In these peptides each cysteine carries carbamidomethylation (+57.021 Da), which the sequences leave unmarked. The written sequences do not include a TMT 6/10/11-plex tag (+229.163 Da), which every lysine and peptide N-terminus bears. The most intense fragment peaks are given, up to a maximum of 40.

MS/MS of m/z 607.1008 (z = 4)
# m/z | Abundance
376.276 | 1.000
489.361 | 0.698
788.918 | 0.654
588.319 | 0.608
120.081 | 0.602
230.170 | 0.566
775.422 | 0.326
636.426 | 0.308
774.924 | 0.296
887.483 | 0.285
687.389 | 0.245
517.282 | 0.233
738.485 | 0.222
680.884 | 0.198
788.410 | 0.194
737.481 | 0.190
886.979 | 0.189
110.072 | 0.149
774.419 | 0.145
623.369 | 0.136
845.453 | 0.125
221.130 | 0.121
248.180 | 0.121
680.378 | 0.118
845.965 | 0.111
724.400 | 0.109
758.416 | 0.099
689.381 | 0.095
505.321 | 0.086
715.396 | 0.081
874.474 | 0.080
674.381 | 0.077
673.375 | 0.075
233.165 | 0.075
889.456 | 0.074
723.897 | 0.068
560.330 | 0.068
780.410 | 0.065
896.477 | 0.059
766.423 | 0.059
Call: TGEAVAEKDSEITFIK, probability 99%
Modified residues: only the fixed ones; Formula: C100[13C]12H184N21[15N]3O34; Monoisotopic mass: 2424.3720 Da; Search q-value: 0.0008; From protein: Complement C5 (C5, P01031); Organism: Homo sapiens
Fragment matches:
mz,ion
376.276,y1
489.361,y2
588.319,b4
120.081,imm F
230.170,tag ion
636.426,y3
887.483,b13-17(2+) isotope
687.389,b5
517.282,b3
788.410,b11(2+)
737.481,y4
886.979,b13-17(2+)
680.378,b9(2+)
724.400,b10(2+) isotope
758.416,b6
673.375,AEKD internal
723.897,b10(2+)

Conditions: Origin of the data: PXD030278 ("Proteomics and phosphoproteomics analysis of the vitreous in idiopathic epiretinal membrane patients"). Organism(s): Homo sapiens. Recorded for this sample: material: vitreous humor. The peptides result from digestion with trypsin. Fragmentation was carried out by HCD, with Orbitrap Exploris 480 as the instrument.